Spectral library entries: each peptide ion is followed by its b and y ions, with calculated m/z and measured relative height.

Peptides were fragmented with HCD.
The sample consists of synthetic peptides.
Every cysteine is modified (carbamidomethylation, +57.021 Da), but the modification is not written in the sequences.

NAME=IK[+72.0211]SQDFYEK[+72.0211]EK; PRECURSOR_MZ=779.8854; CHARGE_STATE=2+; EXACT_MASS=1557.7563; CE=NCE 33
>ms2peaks
147.113 : 15 <y1>
276.155 : 7 <y2>
314.207 : 48 <b2>
401.239 : 12 <b3>
476.271 : 37 <y3>
605.314 : 27 <y4>
723.343 : 2 <y10 2+>
768.377 : 26 <y5>
915.446 : 23 <y6>
1030.473 : 25 <y7>
1158.531 : 14 <y8>
1245.563 : 100 <y9>
1445.679 : 9 <y10>
$$$$

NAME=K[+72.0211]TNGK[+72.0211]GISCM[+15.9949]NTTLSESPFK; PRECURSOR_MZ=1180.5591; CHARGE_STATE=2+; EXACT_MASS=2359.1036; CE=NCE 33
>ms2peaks
147.113 : 35 <y1>
294.181 : 15 <y2>
302.171 : 29 <b2>
391.234 : 100 <y3>
478.266 : 64 <y4>
694.341 : 84 <y6>
807.425 : 20 <y7>
908.472 : 14 <y8>
1009.520 : 17 <y9>
1123.563 : 17 <y10>
$$$$

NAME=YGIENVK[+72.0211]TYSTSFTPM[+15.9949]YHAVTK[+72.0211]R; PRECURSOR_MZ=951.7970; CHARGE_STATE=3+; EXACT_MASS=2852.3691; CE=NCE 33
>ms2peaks
175.119 : 44 <y1>
221.092 : 30 <b2>
334.176 : 20 <b3>
375.235 : 10 <y2>
463.219 : 24 <b4>
476.283 : 38 <y3>
575.351 : 29 <y4>
577.262 : 12 <b5>
595.803 : 73 <y9 2+>
646.327 : 23 <y10 2+>
646.388 : 49 <y5>
676.330 : 26 <b6>
763.377 : 11 <y12 2+>
783.447 : 44 <y6>
813.901 : 11 <y13 2+>
857.417 : 21 <y14 2+>
876.446 : 9 <b7>
938.949 : 28 <y15 2+>
946.510 : 31 <y7>
989.472 : 29 <y16 2+>
1089.530 : 41 <y17 2+>
1190.599 : 100 <y9>
1291.646 : 34 <y10>
1438.715 : 16 <y11>
1525.747 : 17 <y12>
1713.827 : 9 <y14>
$$$$

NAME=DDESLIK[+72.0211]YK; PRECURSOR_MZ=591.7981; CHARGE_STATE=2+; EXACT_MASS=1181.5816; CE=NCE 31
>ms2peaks
147.113 : 23 <y1>
231.061 : 100 <b2>
310.176 : 59 <y2>
360.104 : 27 <b3>
368.734 : 2 <y5 2+>
412.250 : 1 <y6 2+>
437.214 : 1 <b7 2+>
447.136 : 13 <b4>
510.292 : 89 <y3>
560.220 : 6 <b5>
623.376 : 80 <y4>
673.304 : 2 <b6>
736.460 : 42 <y5>
823.492 : 67 <y6>
873.420 : 1 <b7>
952.535 : 14 <y7>
1067.562 : 2 <y8>
$$$$

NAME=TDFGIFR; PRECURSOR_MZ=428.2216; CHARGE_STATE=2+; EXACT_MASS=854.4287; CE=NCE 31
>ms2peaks
175.119 : 12 <y1>
217.082 : 56 <b2>
320.184 : 7 <y5 2+>
322.187 : 16 <y2>
364.150 : 1 <b3>
421.172 : 2 <b4>
435.271 : 13 <y3>
492.293 : 80 <y4>
534.256 : 1 <b5>
639.361 : 100 <y5>
754.388 : 22 <y6>
$$$$

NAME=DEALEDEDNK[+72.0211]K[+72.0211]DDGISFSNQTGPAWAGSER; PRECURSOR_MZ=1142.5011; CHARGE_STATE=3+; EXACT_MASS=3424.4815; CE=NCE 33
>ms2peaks
175.119 : 46 <y1>
245.077 : 86 <b2>
316.114 : 87 <b3>
448.215 : 100 <y4>
519.252 : 100 <y5>
$$$$

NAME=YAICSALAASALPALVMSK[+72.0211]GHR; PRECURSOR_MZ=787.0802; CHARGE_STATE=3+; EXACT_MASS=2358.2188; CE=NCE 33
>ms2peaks
175.119 : 30 <y1>
235.108 : 22 <b2>
584.319 : 17 <y10 2+>
656.347 : 11 <y5>
787.388 : 24 <y6>
886.456 : 16 <y7>
999.540 : 7 <y8>
1070.578 : 6 <y9>
1167.630 : 100 <y10>
1280.714 : 11 <y11>
1351.751 : 6 <y12>
1438.783 : 9 <y13>
$$$$

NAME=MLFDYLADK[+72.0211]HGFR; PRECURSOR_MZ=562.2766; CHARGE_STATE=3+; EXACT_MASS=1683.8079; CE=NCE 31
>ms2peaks
175.119 : 24 <y1>
245.132 : 65 <b2>
258.638 : 5 <y4 2+>
322.187 : 8 <y2>
358.696 : 12 <y5 2+>
379.209 : 45 <y3>
416.209 : 7 <y6 2+>
451.728 : 31 <y7 2+>
508.270 : 29 <y8 2+>
516.268 : 45 <y4>
589.801 : 33 <y9 2+>
647.315 : 32 <y10 2+>
670.291 : 1 <b5>
716.384 : 42 <y5>
720.849 : 42 <y11 2+>
777.391 : 7 <y12 2+>
831.411 : 55 <y6>
902.448 : 100 <y7>
1015.532 : 33 <y8>
1178.595 : 11 <y9>
1293.622 : 7 <y10>
$$$$

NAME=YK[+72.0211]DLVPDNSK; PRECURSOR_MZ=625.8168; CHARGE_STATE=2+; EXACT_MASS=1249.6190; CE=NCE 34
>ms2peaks
147.113 : 4 <y1>
234.145 : 4 <y2>
348.188 : 12 <y3>
364.187 : 16 <b2>
452.227 : 1 <b7 2+>
463.215 : 4 <y4>
479.214 : 28 <b3>
544.285 : 1 <y9 2+>
560.267 : 100 <y5>
592.298 : 5 <b4>
659.336 : 15 <y6>
691.366 : 1 <b5>
772.420 : 7 <y7>
887.447 : 25 <y8>
1087.563 : 4 <y9>
$$$$

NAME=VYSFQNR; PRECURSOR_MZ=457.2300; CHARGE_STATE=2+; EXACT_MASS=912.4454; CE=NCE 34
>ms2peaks
175.119 : 26 <y1>
263.139 : 6 <b2>
289.162 : 5 <y2>
326.164 : 2 <y5 2+>
350.171 : 1 <b3>
417.220 : 8 <y3>
564.289 : 13 <y4>
651.321 : 100 <y5>
814.384 : 32 <y6>
$$$$

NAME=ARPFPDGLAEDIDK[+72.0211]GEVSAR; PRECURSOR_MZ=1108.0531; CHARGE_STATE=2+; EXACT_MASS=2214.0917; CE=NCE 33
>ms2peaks
175.119 : 31 <y1>
228.146 : 27 <b2>
333.188 : 10 <y3>
432.257 : 20 <y4>
472.267 : 6 <b4>
618.321 : 4 <y6>
684.346 : 100 <b6>
818.437 : 91 <y7>
854.452 : 4 <b8>
925.489 : 3 <b9>
933.464 : 7 <y8>
1046.548 : 36 <y9>
1054.532 : 5 <b10>
1161.575 : 8 <y10>
1169.559 : 25 <b11>
1282.643 : 4 <b12>
1290.617 : 4 <y11>
1361.654 : 9 <y12>
1397.670 : 32 <b13>
1531.760 : 36 <y14>
1743.840 : 6 <y16>
$$$$

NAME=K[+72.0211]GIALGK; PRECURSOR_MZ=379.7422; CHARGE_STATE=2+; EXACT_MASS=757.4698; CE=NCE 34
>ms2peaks
147.113 : 46 <y1>
204.134 : 1 <y2>
258.145 : 100 <b2>
317.218 : 2 <y3>
388.255 : 46 <y4>
501.340 : 8 <y5>
558.361 : 43 <y6>
$$$$

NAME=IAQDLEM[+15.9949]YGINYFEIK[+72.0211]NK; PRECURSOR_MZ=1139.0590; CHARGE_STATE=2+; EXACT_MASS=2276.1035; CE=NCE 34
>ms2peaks
147.113 : 13 <y1>
185.128 : 30 <b2>
261.156 : 38 <y2>
428.214 : 40 <b4>
461.272 : 100 <y3>
574.356 : 64 <y4>
703.398 : 23 <y5>
850.467 : 26 <y6>
1013.530 : 13 <y7>
1127.573 : 42 <y8>
1240.657 : 15 <y9>
1297.679 : 41 <y10>
1460.742 : 18 <y11>
$$$$